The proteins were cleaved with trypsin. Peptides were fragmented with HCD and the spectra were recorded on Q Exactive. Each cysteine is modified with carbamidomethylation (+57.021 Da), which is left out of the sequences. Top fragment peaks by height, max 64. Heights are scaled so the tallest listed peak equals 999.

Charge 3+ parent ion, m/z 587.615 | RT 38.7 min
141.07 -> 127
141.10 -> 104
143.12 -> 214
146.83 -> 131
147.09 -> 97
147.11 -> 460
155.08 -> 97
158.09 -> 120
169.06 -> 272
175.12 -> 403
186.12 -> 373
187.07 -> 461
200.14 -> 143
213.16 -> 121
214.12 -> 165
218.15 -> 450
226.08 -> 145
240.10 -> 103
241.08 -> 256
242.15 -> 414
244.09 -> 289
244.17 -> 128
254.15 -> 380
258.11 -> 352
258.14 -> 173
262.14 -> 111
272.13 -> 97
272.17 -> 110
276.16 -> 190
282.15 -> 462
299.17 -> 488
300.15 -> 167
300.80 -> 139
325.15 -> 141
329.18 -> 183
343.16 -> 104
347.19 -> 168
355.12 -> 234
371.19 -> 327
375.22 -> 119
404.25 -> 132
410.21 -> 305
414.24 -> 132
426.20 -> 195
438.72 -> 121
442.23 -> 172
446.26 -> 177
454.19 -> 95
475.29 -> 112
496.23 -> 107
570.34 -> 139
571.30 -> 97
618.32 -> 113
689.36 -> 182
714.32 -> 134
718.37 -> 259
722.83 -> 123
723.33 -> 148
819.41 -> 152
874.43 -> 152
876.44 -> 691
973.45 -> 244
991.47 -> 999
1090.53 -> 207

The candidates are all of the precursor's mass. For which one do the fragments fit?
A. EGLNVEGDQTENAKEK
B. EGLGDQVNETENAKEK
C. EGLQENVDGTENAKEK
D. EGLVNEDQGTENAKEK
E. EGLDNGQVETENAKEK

C fits best.

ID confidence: 99%
What each peak is: 147.11 y1 | 276.16 y2 | 404.25 y3 | 475.29 y4 | 718.37 y6 | 819.41 y7 | 410.21 y7^2 | 876.44 y8 | 438.72 y8^2 | 991.47 y9 | 496.23 y9^2 | 1090.53 y10 | 187.07 b2 | 300.15 b3 | 258.14 y2-H2O | 973.45 y9-H2O | 722.83 y13-NH3^2 | 169.06 b2-H2O | 282.15 b3-H2O | 299.17 int GLQ | 325.15 int ENV-H2O | 329.18 int AKE | 343.16 int ENV | 371.19 int LQE | 723.33 y13-NH3^2 isotope